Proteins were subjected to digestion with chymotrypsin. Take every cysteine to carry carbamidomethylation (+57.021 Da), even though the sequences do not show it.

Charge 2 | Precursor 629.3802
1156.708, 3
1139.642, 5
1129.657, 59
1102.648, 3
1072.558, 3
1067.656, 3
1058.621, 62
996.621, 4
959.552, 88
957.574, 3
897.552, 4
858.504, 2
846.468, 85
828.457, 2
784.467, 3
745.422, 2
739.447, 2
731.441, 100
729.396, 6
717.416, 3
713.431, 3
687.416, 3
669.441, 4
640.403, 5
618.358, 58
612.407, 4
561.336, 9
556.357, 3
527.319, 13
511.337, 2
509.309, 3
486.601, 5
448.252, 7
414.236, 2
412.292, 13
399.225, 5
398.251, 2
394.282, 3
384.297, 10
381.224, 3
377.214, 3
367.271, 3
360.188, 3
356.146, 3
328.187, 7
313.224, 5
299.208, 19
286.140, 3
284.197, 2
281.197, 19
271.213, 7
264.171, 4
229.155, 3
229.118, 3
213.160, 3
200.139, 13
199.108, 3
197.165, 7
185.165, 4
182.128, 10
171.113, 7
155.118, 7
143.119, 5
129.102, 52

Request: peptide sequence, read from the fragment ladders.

A precursor at m/z 629.3802 with charge 2+ means a neutral mass of 1256.746 Da.

y series, read from the C-terminus, starting from water plus a proton (19.018):
y(n) 377.214: +358.196 = an unassigned stretch
y(n) 448.252: +71.038 = A
y(n) 561.336: +113.084 = L/I
y(n) 618.358: +57.022 = G
y(n) 731.441: +113.083 = L/I
y(n) 846.468: +115.027 = D
y(n) 959.552: +113.084 = L/I
y(n) 1058.621: +99.069 = V
y(n) 1129.657: +71.036 = A
MH+ - last y ion: 128.10 = K

We read the b series from the N-terminus, starting from a proton (1.007):
b2 200.139: +199.132 = possibly A + K
b3 299.208: +99.069 = V
b4 412.292: +113.084 = L/I
b5 527.319: +115.027 = D
b6 640.403: +113.084 = L/I

From these steps alone: KAVLDLGLA[gap 358.196]. Each L may be isoleucine.

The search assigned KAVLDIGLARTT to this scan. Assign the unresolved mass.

Gap 358.196 -> RTT (358.196)
Total: 1256.745 Da calculated, 1256.746 Da from the precursor.

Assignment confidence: 0.99
Assignments:
143.119 → int(AV-CO)
171.113 → int(AV)
182.128 → b(2)-H2O
185.165 → int(VL-CO)
200.139 → b(2)
213.160 → int(VL)
229.118 → int(LD)
271.213 → a(3)
281.197 → b(3)-H2O
284.197 → int(AVL)
286.140 → int(DIG)
299.208 → b(3)
328.187 → int(VLD)
360.188 → y(3)-NH3
377.214 → y(3)
384.297 → a(4)
394.282 → b(4)-H2O
398.251 → int(GLAR)
399.225 → int(AVLD)
412.292 → b(4)
448.252 → y(4)
509.309 → b(5)-H2O
527.319 → b(5)
561.336 → y(5)
612.407 → a(6)
618.358 → y(6)
640.403 → b(6)
713.431 → y(7)-H2O
731.441 → y(7)
828.457 → y(8)-H2O
846.468 → y(8)
959.552 → y(9)
1058.621 → y(10)
1129.657 → y(11)